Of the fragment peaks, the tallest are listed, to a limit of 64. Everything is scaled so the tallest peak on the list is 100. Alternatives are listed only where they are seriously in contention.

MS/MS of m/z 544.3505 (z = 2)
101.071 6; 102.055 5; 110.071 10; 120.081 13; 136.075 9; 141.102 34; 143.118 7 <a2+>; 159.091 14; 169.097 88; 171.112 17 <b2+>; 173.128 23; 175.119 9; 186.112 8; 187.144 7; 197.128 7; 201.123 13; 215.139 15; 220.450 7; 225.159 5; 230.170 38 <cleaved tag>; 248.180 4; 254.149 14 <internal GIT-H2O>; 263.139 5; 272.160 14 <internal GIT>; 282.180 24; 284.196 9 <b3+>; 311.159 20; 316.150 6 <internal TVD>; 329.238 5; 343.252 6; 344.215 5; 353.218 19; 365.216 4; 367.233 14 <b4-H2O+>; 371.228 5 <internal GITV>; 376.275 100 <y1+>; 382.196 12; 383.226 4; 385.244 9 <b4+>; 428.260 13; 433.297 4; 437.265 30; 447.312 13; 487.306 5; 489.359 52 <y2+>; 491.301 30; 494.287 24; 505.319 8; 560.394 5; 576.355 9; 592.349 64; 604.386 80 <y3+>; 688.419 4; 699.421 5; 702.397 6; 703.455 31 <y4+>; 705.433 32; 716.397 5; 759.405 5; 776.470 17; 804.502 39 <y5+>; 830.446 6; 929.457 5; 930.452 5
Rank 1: IGITVDLK(tmt)
Match confidence: high
Modified residues: a TMT 6/10/11-plex tag on K8; Calculated monoisotopic mass: 1086.6852 Da; Share of listed intensity explained: 39%; Bonds covered: 6 of 7; Protein's organism: Oceanidesulfovibrio marinus; Measured neutral mass: 1086.686 Da; Order not fixed by the main ion series: I1-G2

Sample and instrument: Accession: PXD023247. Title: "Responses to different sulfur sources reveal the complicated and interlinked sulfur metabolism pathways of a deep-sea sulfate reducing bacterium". The sample comes from Oceanidesulfovibrio marinus. Sample conditions: run type: fraction series; strain: CS1; material: cells. The protease used was trypsin. The instrument in this experiment was Q Exactive Plus; ions were fragmented by HCD.